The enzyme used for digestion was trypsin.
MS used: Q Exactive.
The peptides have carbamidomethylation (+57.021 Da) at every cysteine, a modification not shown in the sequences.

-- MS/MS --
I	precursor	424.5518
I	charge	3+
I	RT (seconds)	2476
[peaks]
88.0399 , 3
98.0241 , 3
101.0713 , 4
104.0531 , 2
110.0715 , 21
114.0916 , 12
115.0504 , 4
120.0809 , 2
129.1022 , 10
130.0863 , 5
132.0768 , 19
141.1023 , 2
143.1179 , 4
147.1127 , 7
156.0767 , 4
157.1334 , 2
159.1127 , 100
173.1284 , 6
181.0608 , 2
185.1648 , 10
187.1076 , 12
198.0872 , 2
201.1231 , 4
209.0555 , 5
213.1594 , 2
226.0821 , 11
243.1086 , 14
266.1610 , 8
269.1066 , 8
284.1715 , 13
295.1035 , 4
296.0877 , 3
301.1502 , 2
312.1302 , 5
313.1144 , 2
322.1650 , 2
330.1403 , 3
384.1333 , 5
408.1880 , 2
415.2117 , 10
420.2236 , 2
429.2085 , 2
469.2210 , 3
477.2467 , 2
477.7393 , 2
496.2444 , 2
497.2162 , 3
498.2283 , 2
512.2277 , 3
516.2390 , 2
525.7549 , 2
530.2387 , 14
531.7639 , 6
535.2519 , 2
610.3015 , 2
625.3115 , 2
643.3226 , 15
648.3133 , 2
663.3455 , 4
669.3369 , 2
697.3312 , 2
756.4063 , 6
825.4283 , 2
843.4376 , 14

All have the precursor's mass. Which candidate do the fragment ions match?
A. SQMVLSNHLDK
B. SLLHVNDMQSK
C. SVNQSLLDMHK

C fits best.

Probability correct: 99%
Peak assignments:
147.1127 y1
284.1715 y2
415.2117 y3
530.2387 y4
643.3226 y5
322.1650 y5^2
756.4063 y6
843.4376 y7
187.1076 b2
301.1502 b3
429.2085 b4
516.2390 b5
129.1022 y1-H2O
130.0863 y1-NH3
266.1610 y2-H2O
512.2277 y4-H2O
625.3115 y5-H2O
825.4283 y7-H2O
477.2467 y8-H2O^2
477.7393 y8-NH3^2
498.2283 b5-H2O
159.1127 a2
173.1284 int SL-CO
201.1231 int SL
243.1086 int NQ
269.1066 int MH
312.1302 int NQS-H2O
330.1403 int NQS
384.1333 int DMH
497.2162 int LDMH
88.0399 immonium D
101.0713 immonium Q
104.0531 immonium M
110.0715 immonium H